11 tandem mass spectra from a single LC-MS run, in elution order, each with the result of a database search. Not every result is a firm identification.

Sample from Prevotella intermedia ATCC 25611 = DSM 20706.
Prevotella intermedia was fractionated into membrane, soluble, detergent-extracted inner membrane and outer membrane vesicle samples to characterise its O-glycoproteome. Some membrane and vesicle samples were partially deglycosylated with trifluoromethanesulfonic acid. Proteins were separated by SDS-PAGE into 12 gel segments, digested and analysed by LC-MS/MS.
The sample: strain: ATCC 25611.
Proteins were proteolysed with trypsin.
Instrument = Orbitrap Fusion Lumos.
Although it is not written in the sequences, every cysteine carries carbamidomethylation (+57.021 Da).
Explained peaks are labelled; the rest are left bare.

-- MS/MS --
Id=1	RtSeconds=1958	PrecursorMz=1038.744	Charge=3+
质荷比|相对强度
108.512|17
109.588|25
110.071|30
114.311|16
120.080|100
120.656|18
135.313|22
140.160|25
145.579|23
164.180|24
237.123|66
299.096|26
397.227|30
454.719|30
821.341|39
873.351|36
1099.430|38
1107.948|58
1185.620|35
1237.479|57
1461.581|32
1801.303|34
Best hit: no confident match

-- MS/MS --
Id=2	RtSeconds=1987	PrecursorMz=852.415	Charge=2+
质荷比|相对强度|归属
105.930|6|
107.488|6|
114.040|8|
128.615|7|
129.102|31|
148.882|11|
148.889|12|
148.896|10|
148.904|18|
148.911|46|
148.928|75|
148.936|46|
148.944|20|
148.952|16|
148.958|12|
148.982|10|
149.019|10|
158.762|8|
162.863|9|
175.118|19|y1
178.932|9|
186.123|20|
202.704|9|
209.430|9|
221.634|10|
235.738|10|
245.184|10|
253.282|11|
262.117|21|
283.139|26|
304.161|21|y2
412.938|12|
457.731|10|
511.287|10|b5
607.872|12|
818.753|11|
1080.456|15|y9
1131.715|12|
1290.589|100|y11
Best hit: IDGKPLSEMNLSDER
Conf.: fairly high
Modified residues: none; Residues the ladder does not order: I1-K4, S7-D13

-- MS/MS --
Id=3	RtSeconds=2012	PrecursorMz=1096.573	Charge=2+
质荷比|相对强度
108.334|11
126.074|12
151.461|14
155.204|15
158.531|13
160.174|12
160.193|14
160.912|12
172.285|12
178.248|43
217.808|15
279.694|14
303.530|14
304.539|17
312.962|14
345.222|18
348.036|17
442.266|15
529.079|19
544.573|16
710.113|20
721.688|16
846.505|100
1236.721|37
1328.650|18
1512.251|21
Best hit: none found

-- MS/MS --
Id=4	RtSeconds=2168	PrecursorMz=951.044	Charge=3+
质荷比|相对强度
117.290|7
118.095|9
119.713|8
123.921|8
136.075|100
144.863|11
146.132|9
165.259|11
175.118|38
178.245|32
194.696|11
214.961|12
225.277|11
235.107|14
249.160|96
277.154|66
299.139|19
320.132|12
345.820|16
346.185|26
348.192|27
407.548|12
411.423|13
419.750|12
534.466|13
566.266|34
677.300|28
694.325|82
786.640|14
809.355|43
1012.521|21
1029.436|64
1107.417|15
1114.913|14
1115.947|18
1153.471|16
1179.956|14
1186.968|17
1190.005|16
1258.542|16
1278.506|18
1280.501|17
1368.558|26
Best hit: no confident match

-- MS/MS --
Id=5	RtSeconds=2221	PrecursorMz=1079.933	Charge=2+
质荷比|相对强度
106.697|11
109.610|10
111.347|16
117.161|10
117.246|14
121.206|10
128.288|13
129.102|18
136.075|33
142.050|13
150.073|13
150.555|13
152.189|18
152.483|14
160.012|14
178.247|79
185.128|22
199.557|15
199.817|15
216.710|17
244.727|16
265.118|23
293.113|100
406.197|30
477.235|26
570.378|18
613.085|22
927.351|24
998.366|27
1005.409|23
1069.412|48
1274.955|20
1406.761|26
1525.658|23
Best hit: unknown

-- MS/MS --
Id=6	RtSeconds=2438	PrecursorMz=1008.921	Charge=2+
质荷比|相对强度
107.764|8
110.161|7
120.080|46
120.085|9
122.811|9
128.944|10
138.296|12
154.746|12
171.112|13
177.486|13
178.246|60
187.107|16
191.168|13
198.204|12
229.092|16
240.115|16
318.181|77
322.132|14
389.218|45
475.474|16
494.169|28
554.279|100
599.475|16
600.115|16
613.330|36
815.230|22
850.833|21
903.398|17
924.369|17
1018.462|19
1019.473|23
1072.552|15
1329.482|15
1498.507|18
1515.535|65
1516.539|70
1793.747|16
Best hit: unidentified

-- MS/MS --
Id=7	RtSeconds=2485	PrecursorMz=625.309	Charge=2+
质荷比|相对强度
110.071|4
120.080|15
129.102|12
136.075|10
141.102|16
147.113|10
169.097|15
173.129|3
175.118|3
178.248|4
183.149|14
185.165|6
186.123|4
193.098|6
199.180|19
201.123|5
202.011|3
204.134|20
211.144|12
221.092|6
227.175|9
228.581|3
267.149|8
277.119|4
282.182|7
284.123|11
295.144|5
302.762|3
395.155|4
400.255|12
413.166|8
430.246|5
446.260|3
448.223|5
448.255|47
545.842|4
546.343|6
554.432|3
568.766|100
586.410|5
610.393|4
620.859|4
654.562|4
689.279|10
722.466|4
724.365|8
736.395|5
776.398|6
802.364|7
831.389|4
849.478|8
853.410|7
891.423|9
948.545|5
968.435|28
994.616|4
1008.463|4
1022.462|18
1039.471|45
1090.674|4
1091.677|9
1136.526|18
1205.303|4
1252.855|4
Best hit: none found

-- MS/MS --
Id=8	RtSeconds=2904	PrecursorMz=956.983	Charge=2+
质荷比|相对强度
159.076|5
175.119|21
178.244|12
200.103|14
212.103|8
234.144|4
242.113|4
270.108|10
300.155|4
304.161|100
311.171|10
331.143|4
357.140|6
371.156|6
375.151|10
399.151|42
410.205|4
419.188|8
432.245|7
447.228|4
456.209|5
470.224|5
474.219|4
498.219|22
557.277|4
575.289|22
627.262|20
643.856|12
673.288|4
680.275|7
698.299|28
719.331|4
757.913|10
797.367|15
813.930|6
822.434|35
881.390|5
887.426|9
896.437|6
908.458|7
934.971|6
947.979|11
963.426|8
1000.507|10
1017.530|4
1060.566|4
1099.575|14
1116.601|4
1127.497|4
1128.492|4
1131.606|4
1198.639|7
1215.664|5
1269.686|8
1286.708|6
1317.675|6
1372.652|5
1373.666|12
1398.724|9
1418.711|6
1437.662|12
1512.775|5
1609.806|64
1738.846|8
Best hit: no peptide assigned

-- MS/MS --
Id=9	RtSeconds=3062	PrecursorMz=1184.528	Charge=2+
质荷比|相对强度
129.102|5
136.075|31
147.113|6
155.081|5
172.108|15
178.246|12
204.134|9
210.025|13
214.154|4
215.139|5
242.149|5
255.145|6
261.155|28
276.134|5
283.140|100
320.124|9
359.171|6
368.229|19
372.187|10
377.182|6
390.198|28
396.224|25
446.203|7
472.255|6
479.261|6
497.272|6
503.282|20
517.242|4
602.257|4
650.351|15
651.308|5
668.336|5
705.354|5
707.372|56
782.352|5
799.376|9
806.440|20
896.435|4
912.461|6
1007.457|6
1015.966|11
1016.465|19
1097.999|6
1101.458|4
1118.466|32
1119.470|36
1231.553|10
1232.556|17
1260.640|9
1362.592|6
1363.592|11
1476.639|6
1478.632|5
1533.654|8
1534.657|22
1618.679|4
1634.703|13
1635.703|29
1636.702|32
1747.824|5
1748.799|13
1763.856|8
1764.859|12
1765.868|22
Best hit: no peptide assigned

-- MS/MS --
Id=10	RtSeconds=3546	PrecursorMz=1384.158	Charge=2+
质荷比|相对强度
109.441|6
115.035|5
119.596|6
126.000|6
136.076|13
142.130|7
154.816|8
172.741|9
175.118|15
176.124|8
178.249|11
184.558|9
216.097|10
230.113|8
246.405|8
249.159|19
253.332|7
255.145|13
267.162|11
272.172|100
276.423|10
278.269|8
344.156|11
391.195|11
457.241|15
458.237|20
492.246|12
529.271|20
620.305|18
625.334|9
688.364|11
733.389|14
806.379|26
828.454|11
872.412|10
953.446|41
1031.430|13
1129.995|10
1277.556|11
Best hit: unidentified

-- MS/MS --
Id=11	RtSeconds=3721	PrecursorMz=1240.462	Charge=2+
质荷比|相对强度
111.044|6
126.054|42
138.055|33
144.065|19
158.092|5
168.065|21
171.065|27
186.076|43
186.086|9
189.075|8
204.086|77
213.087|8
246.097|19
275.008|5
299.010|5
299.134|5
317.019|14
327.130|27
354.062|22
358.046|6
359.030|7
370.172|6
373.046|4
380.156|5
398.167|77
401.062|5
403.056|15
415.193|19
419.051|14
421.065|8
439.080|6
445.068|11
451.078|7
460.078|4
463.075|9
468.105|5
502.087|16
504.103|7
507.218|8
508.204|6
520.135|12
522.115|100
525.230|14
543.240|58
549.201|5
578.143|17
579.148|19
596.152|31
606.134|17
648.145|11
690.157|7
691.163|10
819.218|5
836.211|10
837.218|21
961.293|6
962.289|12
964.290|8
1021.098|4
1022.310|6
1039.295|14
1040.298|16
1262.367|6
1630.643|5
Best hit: unidentified